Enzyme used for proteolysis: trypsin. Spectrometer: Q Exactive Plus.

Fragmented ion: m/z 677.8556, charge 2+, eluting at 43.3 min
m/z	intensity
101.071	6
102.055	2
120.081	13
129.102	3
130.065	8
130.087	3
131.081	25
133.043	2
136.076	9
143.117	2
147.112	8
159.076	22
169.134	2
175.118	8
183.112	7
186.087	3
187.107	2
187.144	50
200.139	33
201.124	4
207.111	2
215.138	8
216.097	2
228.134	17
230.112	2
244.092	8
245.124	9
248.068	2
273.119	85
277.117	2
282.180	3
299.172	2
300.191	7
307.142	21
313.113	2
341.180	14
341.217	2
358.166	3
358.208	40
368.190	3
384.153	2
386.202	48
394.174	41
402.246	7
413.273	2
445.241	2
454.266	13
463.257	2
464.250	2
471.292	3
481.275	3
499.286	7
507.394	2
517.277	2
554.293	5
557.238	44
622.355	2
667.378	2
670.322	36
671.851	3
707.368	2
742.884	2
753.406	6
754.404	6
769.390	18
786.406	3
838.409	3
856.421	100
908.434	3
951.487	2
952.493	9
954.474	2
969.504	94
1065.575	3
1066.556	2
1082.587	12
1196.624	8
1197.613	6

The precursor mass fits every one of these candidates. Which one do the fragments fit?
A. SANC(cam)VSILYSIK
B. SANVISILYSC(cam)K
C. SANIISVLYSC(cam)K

Candidate C. Ion matches (b and y): 5 for A, 9 for B and 14 for C.

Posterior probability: 99%
Peak labels: y7 856.421, y8 969.504, b3 273.119, b4 386.202, y4 557.238, y3 394.174, a4 358.208, y5 670.322, NI-CO internal 200.139, a2 131.081, b2 159.076, y2 307.142, y6 769.390, NI internal 228.134, y9 1082.587, immonium Y 136.076, a3 245.124, y1 147.112, y10 1196.624, ISV internal 300.191, b5 499.286, IS-H2O internal 183.112, IS internal 201.124, y1-H2O 129.102, y7-H2O 838.409, a5 471.292, b5-H2O 481.275, ISV-H2O internal 282.180, AN internal 186.087, b4-H2O 368.190, y1-NH3 130.087, SV internal 187.107, ANI internal 299.172, SVLY internal 463.257, b7-H2O 667.378, IISV internal 413.273, NII internal 341.217, y8-H2O 951.487, SC(cam) internal 248.068, immonium C(cam) 133.043